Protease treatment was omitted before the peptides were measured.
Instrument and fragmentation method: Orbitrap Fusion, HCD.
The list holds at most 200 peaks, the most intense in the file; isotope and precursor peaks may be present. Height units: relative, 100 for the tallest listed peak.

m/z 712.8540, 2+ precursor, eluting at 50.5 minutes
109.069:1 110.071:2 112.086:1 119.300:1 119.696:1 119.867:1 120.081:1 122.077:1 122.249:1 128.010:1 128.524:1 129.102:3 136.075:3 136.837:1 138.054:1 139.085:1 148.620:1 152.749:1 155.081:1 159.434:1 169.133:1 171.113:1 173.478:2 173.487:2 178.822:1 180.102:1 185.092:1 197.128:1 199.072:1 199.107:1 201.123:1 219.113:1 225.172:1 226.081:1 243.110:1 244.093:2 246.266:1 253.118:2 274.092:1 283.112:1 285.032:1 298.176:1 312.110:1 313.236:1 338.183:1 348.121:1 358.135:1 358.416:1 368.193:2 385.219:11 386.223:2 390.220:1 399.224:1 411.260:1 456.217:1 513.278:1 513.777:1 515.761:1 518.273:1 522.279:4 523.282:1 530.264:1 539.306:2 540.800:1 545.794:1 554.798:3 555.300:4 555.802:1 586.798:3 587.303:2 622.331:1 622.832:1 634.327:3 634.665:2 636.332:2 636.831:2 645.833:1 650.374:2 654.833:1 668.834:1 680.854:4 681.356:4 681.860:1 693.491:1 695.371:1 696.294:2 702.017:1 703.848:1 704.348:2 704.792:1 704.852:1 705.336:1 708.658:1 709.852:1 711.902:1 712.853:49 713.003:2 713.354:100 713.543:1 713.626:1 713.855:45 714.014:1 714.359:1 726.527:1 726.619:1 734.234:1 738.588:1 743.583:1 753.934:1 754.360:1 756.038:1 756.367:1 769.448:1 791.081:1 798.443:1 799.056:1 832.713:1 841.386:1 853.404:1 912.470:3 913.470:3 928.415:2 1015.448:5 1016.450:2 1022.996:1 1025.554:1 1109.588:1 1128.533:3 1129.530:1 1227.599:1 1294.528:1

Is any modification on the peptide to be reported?
Yes. Modification list: oxidation on M9.

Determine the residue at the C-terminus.
A, that is, alanine.

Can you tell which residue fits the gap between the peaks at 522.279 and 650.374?
Here the gap is 128.095, a match for lysine (K) with its residue mass of 128.095.

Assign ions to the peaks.
253.12 y(2), 385.22 b(3), 522.28 b(4), 650.37 b(5), 399.22 b(6)^2+, 912.47 b(7), 1025.55 b(8), 513.28 b(8)^2+, 586.80 b(9)^2+, 368.19 b(3)-NH3, 390.22 b(6)-H2O^2+, 680.85 parent-CH4SO^2+, 703.85 parent-H2O^2+, 712.85 parent^2+, 110.07 immonium H, 112.09 immonium R-NH3, 120.08 immonium F, 136.08 immonium Y, 386.22 b(3) iso1, 513.78 b(8)^2+ iso1, 523.28 b(4) iso1, 587.30 b(9)^2+ iso1, 681.36 parent-CH4SO^2+ iso1, 681.86 parent-CH4SO^2+ iso2, 913.47 b(7) iso1

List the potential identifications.
#1 RLDHKFDLM[+15.9949]YA, probability 0.99

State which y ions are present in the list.
y2.

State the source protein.
Tubulin alpha chain-like 3 (TUBAL3, A6NHL2), residues 397 to 407; the same sequence is also encoded elsewhere (other genes: 6).

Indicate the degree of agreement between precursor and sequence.
Taking 712.8532 as the calculated m/z, the error equals +1.1 ppm.